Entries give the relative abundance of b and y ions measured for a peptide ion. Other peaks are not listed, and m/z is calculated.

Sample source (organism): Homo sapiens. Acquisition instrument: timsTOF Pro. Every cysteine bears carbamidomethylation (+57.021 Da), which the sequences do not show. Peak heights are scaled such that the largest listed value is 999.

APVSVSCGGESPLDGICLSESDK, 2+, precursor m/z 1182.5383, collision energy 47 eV
349.172 999 y3
565.246 762 y5
678.330 403 y6
838.361 333 y7
944.414 280 b10
951.445 543 y8
1008.467 491 y9
1031.446 464 b11
1333.630 639 y12
1420.662 202 y13
1606.726 482 y15

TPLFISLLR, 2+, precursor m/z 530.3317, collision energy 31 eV
288.203 311 y2
312.192 470 b3
459.260 393 b4
488.319 644 y4
601.403 590 y5
659.376 530 b6
748.472 999 y6
772.460 360 b7
861.556 704 y7
958.608 399 y8

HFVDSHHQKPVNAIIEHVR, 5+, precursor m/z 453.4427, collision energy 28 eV
274.187 609 y2
285.135 620 b2
362.164 982 b6++
384.203 683 b3
411.246 471 y3
430.694 390 b7++
494.723 873 b8++
499.230 557 b4
540.289 758 y4
558.770 465 b9++
574.333 517 y10++
586.262 362 b5
653.373 999 y5
656.831 775 b11++
723.321 402 b6
766.457 413 y6
837.494 287 y7
839.468 425 y14++
860.380 528 b7
951.537 534 y8
1050.605 321 y9

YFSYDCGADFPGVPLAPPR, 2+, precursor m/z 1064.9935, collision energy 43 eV
311.139 503 b2
369.224 999 y3
650.398 598 y6
676.261 559 b5
806.488 401 y8
893.313 677 b7
903.541 732 y9
964.351 684 b8
1050.609 378 y10
1079.377 299 b9
1226.446 425 b10
1293.695 354 y13

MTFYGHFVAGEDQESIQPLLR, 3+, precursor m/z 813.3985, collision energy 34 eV
288.203 238 y2
370.245 274 y6++
380.164 246 b3
401.287 246 y3
442.692 378 b7++
498.340 966 y4
543.227 235 b4
620.776 216 b11++
626.398 999 y5
678.290 178 b12++
728.376 224 y13++
737.308 126 b6
739.482 405 y6
742.319 279 b13++
806.840 315 b14++
826.515 441 y7
850.357 274 b15++
884.376 145 b7
919.973 150 y16++
955.557 282 y8
970.928 216 b17++
983.444 400 b8
1054.481 194 b9
1083.616 372 y9
1103.550 340 y19++
1240.546 120 b11
1327.685 104 y11
1355.573 279 b12
1384.707 170 y12

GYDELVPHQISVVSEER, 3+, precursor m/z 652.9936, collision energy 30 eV
221.092 505 b2
336.119 542 b3
465.162 573 b4
578.246 256 b5
592.307 737 y10++
619.305 573 y5
620.304 810 b11++
640.833 877 y11++
690.367 560 y12++
718.373 408 y6
719.372 426 b13++
746.910 999 y13++
805.405 384 y7
868.944 877 y15++
918.489 426 y8
1046.548 256 y9
1280.659 725 y11

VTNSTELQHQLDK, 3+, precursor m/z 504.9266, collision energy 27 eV
375.224 341 y3
503.282 208 y4
505.749 999 b9++
556.291 492 y9++
599.807 309 y10++
640.341 327 y5
656.828 413 y11++
707.352 90 y12++
768.400 402 y6
881.484 363 y7
1010.527 230 y8
1111.574 137 y9
1198.606 205 y10

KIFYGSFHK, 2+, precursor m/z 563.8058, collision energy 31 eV
284.172 999 y2
389.255 650 b3
552.318 621 b4
575.294 417 y5
738.357 611 y6
885.425 252 y7
980.499 679 b8
998.509 737 y8

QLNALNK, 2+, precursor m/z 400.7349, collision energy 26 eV
261.156 510 y2
356.193 361 b3
374.240 312 y3
427.230 411 b4
445.277 864 y4
559.320 999 y5
654.357 269 b6
672.404 468 y6